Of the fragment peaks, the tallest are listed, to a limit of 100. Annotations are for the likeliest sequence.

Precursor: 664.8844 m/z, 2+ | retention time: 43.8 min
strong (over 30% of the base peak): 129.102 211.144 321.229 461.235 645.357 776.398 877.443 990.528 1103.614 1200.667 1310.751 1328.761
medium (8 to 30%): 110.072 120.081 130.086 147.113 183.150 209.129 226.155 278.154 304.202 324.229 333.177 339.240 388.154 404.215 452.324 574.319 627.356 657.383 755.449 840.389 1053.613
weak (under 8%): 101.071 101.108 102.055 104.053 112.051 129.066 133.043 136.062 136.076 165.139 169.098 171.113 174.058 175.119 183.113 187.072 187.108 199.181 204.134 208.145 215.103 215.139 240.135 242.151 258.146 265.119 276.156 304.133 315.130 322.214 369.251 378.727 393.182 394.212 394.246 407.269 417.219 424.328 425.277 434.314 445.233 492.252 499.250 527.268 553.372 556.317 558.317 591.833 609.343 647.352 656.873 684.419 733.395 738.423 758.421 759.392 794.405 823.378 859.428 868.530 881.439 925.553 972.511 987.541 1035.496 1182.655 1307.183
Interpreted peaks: int. GA-CO 101.071; a1 101.108; imm. E 102.055; imm. M 104.053; int. GA 129.066; y1-H2O 129.102; y1-NH3 130.086; y1 147.113; int. LG 171.113; int. PL-CO 183.150; int. GE 187.072; b2-H2O 208.145; b2-NH3 209.129; int. PL 211.144; int. LT 215.139; b2 226.155; int. ALG 242.151; y2-H2O 258.146; y2 276.156; int. TMA 304.133; int. GAGE 315.130; b3-H2O 321.229; b3-NH3 322.214; int. PLL 324.229; y3 333.177; b3 339.240; y4 404.215; int. LTMA 417.219; a4 424.328; int. PLLT 425.277; b4-H2O 434.314; b4 452.324; y5 461.235; b5 553.372; int. PLLTM 556.317; y6 574.319; b12^2+ 591.833; int. PLLTMA 627.356; y7 645.357; b6 684.419; b7-NH3 738.423; b7 755.449; y8 776.398; y9-H2O 859.428; b8 868.530; y9 877.443; b9 925.553; y10-H2O 972.511; y10 990.528; b11 1053.613; y11 1103.614; b12 1182.655; y12 1200.667; prec 1328.761
Proposed sequence: KPLLTMALGAGEK, probability 99%
Monoisotopic mass: 1327.7534 Da
Precursor error: +0.7 ppm
Share of listed intensity explained: 79%
Backbone bonds with an ion: 12 of 12
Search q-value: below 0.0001
Observed mass: 1327.754 Da
Residues the ladder does not order: none

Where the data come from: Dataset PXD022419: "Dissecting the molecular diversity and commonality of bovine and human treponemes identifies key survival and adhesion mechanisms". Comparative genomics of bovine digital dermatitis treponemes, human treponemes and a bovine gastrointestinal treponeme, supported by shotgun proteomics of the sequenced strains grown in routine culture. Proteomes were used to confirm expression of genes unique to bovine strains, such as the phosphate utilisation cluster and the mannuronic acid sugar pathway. Sample conditions: organism: Treponema phagedenis; material: cell pellet. Protease used: trypsin. Analysis was carried out on Q Exactive.